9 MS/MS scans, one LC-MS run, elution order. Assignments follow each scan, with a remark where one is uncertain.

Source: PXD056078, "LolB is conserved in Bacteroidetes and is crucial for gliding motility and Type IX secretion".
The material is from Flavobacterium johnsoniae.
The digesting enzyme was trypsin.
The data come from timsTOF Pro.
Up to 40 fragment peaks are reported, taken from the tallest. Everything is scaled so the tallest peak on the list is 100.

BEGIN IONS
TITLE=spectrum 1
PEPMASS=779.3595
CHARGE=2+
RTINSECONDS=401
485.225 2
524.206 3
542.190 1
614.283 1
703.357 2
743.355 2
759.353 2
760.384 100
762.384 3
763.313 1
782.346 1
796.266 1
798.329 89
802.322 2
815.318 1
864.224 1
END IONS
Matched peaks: -
Candidate sequences: none found

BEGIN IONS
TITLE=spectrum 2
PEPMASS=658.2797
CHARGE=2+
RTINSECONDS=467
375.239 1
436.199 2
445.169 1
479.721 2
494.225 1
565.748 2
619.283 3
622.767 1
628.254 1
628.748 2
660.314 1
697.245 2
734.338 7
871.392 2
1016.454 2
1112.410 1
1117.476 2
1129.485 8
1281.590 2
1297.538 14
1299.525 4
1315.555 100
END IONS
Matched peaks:
* 375.239 = y3+ +ISR
* 734.338 = y6+ +DED
* 871.392 = y7+ +H
* 436.199 = y7++
* 479.721 = y8++ +S
* 1129.485 = y10+ +NG
* 622.767 = y11++ +D
* 445.169 = b5+
* 697.245 = b7+ +HD
* 1315.555 = precursor+
Candidate sequences:
1. ADNGSHDEDISR	99%

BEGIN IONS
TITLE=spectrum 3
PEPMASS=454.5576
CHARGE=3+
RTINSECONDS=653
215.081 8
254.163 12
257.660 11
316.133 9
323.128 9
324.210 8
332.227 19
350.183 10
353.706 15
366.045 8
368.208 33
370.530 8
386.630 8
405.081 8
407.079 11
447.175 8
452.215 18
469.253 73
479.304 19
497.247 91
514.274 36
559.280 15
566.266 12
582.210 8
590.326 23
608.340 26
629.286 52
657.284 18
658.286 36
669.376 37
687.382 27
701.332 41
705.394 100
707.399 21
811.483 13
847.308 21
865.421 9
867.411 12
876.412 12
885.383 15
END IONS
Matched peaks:
* 332.227 = y3+ +GKK
* 479.304 = y4+ +F
* 608.340 = y5+ +E
* 705.394 = y6+ +P
* 865.421 = y7+ +C[+57.0215]
* 254.163 = b2+ +RP
* 368.208 = b3+ +N
* 497.247 = b4+ +E
* 657.284 = b5+ +C[+57.0215]
* 590.326 = y5-H2O+
* 687.382 = y6-H2O+
* 469.253 = a4+
* 629.286 = a5+
Candidate sequences:
1. RPNEC[+57.0215]PEFGKK	99%

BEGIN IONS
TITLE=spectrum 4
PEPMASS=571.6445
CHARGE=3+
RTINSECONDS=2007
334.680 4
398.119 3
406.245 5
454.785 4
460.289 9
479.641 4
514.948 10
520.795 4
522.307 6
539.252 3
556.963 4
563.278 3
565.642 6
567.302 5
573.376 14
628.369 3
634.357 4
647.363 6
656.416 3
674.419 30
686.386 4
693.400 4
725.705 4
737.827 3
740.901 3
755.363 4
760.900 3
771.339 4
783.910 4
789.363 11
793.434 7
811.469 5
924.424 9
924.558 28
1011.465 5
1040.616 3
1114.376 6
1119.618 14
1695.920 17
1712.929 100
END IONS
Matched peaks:
* 460.289 = y4+
* 573.376 = y5+ +I
* 674.419 = y6+ +T
* 811.469 = y7+ +H
* 406.245 = y7++
* 924.558 = y8+ +I
* 634.357 = y11++ +EVD
* 789.363 = b7+
* 656.416 = y6-H2O+
* 783.910 = y14-H2O++
* 771.339 = b7-H2O+
* 760.900 = b14-H2O++
* 565.642 = precursor-H2O+++
* 1712.929 = precursor+
Candidate sequences:
1. KSETEVDIHTILTAR	90%

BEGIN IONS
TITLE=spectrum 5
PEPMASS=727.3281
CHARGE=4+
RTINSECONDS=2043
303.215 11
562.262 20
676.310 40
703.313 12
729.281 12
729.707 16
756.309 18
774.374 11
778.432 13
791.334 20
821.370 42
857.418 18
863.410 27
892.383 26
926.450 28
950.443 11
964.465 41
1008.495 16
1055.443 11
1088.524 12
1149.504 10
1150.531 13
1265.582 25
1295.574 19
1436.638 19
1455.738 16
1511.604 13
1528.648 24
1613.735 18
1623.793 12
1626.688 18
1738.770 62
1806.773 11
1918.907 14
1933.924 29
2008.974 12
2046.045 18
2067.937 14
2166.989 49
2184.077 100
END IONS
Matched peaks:
* 562.262 = y5+
* 676.310 = y6+ +N
* 791.334 = y7+ +D
* 892.383 = y8+ +T
* 1055.443 = y9+ +Y
* 1265.582 = y11+ +PI
* 1528.648 = b13+
* 821.370 = b14++ +I
* 1738.770 = b15+ +P
* 1150.531 = y10-H2O+
* 756.309 = b13-NH3++
Candidate sequences:
1. SDGFHYDKEATYNIPIYTDNEGNSR	90%

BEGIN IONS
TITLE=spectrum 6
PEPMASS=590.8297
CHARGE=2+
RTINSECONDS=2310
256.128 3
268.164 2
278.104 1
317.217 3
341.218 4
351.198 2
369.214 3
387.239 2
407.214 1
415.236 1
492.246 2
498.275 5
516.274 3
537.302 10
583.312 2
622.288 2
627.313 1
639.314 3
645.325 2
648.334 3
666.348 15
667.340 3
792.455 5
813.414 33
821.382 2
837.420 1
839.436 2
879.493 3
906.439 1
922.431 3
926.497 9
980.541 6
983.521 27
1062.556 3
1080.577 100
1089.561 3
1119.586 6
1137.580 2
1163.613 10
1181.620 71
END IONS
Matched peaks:
* 792.455 = y8+
* 879.493 = y9+ +S
* 980.541 = y10+ +T
Candidate sequences:
1. SITSSAFGVLAK	90%
Likely co-fragmented peptide: TPGLFEGYGIK (2+, m/z 591.31): b3+ 256.128, y3+ 317.217, b4+ 369.214, y5+ 537.302, b6+ 645.325, y6+ 666.348, y7+ 813.414, b9+ 922.431, y8+ 926.497, y9+ 983.521, y10+ 1080.577

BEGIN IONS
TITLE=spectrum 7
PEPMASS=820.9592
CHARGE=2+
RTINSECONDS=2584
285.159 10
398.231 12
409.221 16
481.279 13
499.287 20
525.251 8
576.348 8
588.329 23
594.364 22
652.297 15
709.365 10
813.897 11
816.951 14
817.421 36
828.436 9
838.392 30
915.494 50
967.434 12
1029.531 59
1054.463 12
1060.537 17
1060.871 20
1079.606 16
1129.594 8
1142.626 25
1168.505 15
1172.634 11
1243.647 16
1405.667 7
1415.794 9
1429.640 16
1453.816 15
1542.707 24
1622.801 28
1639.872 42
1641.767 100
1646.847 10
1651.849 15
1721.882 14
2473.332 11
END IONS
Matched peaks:
* 915.494 = y8+
* 1029.531 = y9+ +N
* 1142.626 = y10+ +I
* 1243.647 = y11+ +T
* 285.159 = b3+ +GIN
* 499.287 = b5+ +LT
* 481.279 = b5-H2O+
* 594.364 = b6-H2O+
Candidate sequences:
1. GINLTINPTENVLSR	90%
Likely co-fragmented peptide: VLGGFNSEWQDFSR (2+, m/z 821.39): y3+ 409.221, y7+ 967.434, y8+ 1054.463, y9+ 1168.505, y13+ 1542.707

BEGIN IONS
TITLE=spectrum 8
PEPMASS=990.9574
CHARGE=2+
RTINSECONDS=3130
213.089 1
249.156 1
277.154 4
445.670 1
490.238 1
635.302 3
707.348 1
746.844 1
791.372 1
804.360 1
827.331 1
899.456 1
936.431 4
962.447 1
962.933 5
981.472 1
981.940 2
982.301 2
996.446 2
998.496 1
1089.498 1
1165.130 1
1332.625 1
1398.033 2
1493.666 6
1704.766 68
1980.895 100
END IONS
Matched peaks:
* 635.302 = y5+
* 936.431 = y8+ +TEA
* 746.844 = y12++
* 804.360 = y13++ +D
* 1704.766 = y14+ +P
* 277.154 = b2+ +YI
* 249.156 = a2+
* 981.940 = precursor-H2O++
* 1980.895 = precursor+
Candidate sequences:
1. YIPDPLC[+57.0215]WTEAPEDFK	90%

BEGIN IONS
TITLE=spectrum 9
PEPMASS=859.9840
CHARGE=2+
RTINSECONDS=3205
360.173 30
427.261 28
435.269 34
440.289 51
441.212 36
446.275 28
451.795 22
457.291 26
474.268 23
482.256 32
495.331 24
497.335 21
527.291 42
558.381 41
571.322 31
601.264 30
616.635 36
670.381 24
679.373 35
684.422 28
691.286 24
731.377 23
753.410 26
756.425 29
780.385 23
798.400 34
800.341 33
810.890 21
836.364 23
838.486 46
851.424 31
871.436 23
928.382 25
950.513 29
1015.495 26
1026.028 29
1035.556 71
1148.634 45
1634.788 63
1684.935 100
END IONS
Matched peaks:
* 1035.556 = y10+
* 1148.634 = y11+ +I
* 440.289 = b4+
* 571.322 = b5+ +M
* 684.422 = b6+ +I
Candidate sequences:
1. LVLNMISTASMIQLGK	45%
2. LVLNMISTAAM[+15.9949]IQLGK	15%
Different peptides fit this precursor.